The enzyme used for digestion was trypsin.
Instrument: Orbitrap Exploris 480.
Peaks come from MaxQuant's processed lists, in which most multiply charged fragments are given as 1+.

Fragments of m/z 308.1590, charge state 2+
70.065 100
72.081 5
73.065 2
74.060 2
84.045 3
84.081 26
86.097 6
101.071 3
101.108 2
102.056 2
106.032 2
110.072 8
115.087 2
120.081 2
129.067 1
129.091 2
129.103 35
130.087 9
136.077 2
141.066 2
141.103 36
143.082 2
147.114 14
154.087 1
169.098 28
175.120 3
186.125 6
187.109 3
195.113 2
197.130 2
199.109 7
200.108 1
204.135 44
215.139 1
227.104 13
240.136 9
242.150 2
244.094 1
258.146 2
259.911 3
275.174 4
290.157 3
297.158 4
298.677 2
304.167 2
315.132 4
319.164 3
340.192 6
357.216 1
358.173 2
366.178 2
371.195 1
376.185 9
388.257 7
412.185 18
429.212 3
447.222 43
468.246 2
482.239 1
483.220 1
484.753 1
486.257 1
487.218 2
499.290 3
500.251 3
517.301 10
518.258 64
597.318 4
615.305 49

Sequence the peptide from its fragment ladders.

A neutral mass of 614.303 Da follows from the precursor at m/z 308.1590 with charge 2+.

The y series goes from the C-terminus, and its starting value is water plus a proton (19.018):
y1 147.114: +128.096 = K
y2 204.135: +57.021 = G
y3 319.164: +115.029 = D
y4 376.185: +57.021 = G
y5 447.222: +71.037 = A
y6 518.258: +71.036 = A
Whole peptide (MH+) minus the last y ion: 97.05 = P

b-ion ladder, read starting at the N-terminus, from a single proton (1.007):
b2 169.098: +168.091 = a gap, perhaps A + P
b3 240.136: +71.038 = A
b4 297.158: +57.022 = G
b5 412.185: +115.027 = D
The whole peptide (MH+ - H2O) lies 185.12 above the last b ion, matching a gap, perhaps G + K

Peptide: PAAGDGK | calculated mass: 614.302 Da.

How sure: firm
Marked peaks: 70.065 -> immonium P, 84.081 -> immonium K-NH3, 101.071 -> internal AG-CO, 101.108 -> immonium K, 115.087 -> internal AA-CO, 129.067 -> internal AG, 129.103 -> y1-H2O, 130.087 -> y1-NH3, 141.103 -> a2, 143.082 -> internal AA, 147.114 -> y1, 169.098 -> b2, 186.125 -> y2-H2O, 187.109 -> y2-NH3, 204.135 -> y2, 240.136 -> b3, 244.094 -> internal AGD, 297.158 -> b4, 315.132 -> internal AAGD, 319.164 -> y3, 358.173 -> y4-H2O, 376.185 -> y4, 412.185 -> b5, 429.212 -> y5-H2O, 447.222 -> y5, 500.251 -> y6-H2O, 518.258 -> y6